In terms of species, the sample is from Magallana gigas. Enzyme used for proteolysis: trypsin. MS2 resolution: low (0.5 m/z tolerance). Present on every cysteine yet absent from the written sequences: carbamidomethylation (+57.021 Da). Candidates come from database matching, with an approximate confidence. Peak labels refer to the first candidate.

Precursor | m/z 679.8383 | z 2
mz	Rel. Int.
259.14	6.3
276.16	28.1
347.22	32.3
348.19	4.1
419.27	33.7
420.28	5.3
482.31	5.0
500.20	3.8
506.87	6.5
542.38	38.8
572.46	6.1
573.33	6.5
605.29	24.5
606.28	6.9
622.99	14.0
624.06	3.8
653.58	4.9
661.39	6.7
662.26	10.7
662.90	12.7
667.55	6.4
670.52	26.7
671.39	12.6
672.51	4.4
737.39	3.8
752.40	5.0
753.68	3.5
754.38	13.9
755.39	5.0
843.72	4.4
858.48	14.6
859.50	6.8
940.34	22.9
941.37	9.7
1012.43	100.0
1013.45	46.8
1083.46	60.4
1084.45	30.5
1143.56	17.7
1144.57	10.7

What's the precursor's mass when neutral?
The neutral mass is 1357.662 Da, from (m/z − 1.00728) × 2.

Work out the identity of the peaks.
419.27	y3 +PFR
605.29	y4 +W
752.40	y5 +F
1012.43	y7 +PY
506.87	y7^2+
1083.46	y8 +A
542.38	y8^2+
276.16	b2 +FQ
347.22	b3 +A
754.38	b6 +PYF
940.34	b7 +W
259.14	b2-NH3
737.39	b6-NH3
420.28	y3 isotope
755.39	b6 isotope
941.37	b7 isotope
1013.45	y7 isotope
1084.45	y8 isotope

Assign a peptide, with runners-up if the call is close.
FQAPYFWPFR
Est. probability: 0.99

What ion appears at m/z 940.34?
m/z 940.34 corresponds to b7, i.e. the first 7 residues (FQAPYFW), charge 1+.

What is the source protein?
Regulator of G-protein signaling 7 (A0A8W8NE60), residues 112 to 121 (not unique: other genes encoding it, 2).

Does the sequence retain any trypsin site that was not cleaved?
It has none.

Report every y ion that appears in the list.
y3, y4, y5, y7 and y8.